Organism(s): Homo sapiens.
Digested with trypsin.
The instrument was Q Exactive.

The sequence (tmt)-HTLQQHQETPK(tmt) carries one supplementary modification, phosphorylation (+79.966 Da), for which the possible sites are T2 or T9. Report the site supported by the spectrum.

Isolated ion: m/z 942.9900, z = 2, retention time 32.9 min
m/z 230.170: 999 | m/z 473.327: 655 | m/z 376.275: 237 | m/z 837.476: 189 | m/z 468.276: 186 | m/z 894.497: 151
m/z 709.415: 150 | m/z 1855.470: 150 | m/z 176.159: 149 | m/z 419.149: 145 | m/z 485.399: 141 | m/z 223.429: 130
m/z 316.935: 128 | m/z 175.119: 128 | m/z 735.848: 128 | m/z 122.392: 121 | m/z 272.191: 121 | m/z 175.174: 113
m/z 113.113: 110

The site is T9: (tmt)-HTLQQHQET(ph)PK(tmt). b2 at 468.276, b4 at 709.415 and b5 at 837.476 can be explained by T9 but not by T2.

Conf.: confident
Peak identities:
intact tag: 230.170
y1: 376.275
b2: 468.276
y2: 473.327
b4: 709.415
b5: 837.476